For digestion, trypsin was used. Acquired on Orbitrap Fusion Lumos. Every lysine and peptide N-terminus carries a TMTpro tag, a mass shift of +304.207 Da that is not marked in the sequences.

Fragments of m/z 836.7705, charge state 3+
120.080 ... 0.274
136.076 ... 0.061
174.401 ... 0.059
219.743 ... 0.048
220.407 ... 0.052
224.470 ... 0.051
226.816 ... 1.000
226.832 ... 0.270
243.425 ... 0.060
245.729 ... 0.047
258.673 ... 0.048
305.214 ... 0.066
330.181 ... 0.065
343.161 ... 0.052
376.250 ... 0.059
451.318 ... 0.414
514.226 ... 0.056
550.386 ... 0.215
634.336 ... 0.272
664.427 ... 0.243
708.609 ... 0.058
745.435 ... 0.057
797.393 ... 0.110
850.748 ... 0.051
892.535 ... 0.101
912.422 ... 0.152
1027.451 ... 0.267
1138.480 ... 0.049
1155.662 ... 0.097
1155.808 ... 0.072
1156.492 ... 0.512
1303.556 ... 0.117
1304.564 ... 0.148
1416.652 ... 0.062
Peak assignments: 120.080 = F immonium, 136.076 = Y immonium, 305.214 = whole tag, 343.161 = int. DLN, 376.250 = b1, 451.318 = y1, 550.386 = y2, 634.336 = b3, 664.427 = y3, 797.393 = b4, 892.535 = y5, 912.422 = b5, 1027.451 = b6, 1138.480 = b7-H2O, 1156.492 = b7, 1303.556 = b8, 1304.564 = b8 13C, 1416.652 = b9
Possible identities:
1. AEEYDDEFLSLDLNVK	99%
Precursor mass error: -1.3 ppm | Matched intensity: 60% | Precursor neutral mass: 2507.290 Da | Order not fixed by the main ion series: S10-L11, D12-L13